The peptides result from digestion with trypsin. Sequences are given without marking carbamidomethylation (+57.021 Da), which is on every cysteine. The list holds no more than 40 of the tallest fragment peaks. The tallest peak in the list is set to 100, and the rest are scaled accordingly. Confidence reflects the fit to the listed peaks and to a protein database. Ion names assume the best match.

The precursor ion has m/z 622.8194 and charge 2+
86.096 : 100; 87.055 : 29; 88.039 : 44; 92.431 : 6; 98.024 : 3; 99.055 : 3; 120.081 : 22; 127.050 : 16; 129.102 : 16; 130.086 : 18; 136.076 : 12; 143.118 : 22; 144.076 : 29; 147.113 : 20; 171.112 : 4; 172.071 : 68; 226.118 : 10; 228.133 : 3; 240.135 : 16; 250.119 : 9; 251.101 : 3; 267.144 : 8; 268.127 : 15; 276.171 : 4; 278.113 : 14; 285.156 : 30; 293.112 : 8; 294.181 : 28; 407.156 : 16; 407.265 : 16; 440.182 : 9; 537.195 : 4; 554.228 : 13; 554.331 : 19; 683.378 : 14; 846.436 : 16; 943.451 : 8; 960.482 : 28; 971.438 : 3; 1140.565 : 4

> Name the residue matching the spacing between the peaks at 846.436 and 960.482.
Difference 114.046, in line with asparagine (N) (residue mass 114.043).

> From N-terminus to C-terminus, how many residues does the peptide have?
Number of residues: 10.

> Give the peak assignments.
86.096 Imm-L/I, 87.055 a1, 120.081 Imm-F, 129.102 y1-18, 130.086 y1-17, 136.076 Imm-Y, 143.118 int(GL-28), 144.076 a2, 147.113 y1, 171.112 int(GL), 172.071 b2, 228.133 int(LN), 250.119 int(NY-28), 267.144 b3-18, 268.127 b3-17, 276.171 y2-18, 278.113 int(NY), 285.156 b3, 293.112 int(YE), 294.181 y2, 407.156 int(NYE), 407.265 y3, 440.182 int(YEF), 554.228 int(NYEF), 554.331 y4, 683.378 y5, 846.436 y6, 943.451 y7-17, 960.482 y7

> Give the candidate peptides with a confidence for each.
  NGLNYEFLFK: 99%

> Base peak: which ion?
For m/z 86.096, the assignment is Imm-L/I: the immonium ion of leucine or isoleucine.

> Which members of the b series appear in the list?
b2 and b3.

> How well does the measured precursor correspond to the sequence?
Using the theoretical m/z of 622.8191, one obtains an error of +0.4 ppm.